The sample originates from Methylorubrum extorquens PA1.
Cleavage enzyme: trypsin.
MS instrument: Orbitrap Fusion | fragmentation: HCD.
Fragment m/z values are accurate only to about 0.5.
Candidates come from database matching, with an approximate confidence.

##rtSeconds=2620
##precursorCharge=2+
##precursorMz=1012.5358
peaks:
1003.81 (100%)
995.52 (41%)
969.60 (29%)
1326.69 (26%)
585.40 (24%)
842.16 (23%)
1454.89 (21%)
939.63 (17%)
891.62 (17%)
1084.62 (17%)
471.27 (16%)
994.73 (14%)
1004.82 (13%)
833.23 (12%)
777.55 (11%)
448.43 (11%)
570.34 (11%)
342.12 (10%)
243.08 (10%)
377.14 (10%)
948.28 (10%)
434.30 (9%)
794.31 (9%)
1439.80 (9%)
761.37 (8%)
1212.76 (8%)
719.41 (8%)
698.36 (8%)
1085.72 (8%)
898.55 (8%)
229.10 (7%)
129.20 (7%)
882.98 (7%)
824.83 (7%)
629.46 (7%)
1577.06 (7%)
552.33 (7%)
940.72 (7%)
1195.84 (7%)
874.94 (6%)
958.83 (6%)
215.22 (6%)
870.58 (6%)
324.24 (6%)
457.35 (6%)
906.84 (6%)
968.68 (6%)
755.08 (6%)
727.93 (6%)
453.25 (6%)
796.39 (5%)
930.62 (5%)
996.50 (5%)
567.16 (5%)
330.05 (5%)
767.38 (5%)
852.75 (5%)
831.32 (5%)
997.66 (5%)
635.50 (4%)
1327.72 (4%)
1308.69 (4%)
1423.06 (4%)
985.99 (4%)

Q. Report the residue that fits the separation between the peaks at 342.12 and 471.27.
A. Measured gap 129.15 versus residue mass 129.04: a match to glutamate (E).

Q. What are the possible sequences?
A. ELVEVKNQGESLIHATEK (confidence 99%)

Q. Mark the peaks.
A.
m/z 129.20: y1-H2O
m/z 215.22: a2
m/z 243.08: b2
m/z 324.24: b3-H2O
m/z 342.12: b3
m/z 377.14: y3
m/z 448.43: y4
m/z 453.25: b4-H2O
m/z 471.27: b4
m/z 552.33: b5-H2O
m/z 570.34: b5
m/z 585.40: y5
m/z 698.36: y6 or b6
m/z 727.93: y13^2
m/z 777.55: y14^2
m/z 794.31: b7-H2O or y7-NH3
m/z 833.23: y15-H2O^2
m/z 842.16: y15^2
m/z 891.62: y16^2
m/z 898.55: y8
m/z 948.28: y17^2
m/z 969.60: a9
m/z 1003.81: prec-H2O^2
m/z 1084.62: y10
m/z 1085.72: y10 M+1
m/z 1212.76: y11
m/z 1326.69: y12 or b12
m/z 1439.80: b13
m/z 1454.89: y13
m/z 1577.06: b14

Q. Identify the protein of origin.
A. Chaperone protein DnaK (dnaK, A9W6R7), residues 526 to 543.